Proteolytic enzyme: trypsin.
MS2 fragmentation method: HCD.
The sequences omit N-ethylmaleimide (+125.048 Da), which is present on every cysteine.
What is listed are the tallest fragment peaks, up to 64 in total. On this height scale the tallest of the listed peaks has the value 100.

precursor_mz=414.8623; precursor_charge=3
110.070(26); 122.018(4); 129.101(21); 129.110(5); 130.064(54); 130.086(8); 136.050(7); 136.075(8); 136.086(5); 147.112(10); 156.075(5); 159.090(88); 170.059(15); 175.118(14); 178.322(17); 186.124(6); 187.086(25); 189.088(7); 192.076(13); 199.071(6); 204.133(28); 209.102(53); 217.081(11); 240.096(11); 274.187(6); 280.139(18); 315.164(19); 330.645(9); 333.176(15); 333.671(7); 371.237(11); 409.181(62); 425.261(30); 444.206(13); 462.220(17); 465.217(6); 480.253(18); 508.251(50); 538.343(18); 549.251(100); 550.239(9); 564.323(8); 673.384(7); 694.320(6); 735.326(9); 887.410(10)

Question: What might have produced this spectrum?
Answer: AHAEVWSEEGK [99%]

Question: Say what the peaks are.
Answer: [(110.07, "immonium H"), (129.10, "y1-H2O"), (130.09, "y1-NH3"), (147.11, "y1"), (159.09, "immonium W"), (186.12, "y2-H2O"), (189.09, "internal SE-CO"), (199.07, "internal SE-H2O"), (204.13, "y2"), (209.10, "b2"), (217.08, "internal SE"), (280.14, "b3"), (315.16, "y3-H2O"), (333.18, "y3"), (409.18, "b4"), (444.21, "y4-H2O"), (462.22, "y4"), (480.25, "a5"), (508.25, "b5"), (549.25, "y5"), (694.32, "b6"), (735.33, "y6")]

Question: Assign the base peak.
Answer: Ion y5 is the peak at m/z 549.251: the last 5 residues (SEEGK), charge 1+.

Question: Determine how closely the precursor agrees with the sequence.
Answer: Computed m/z 414.8632, giving -2.1 ppm error.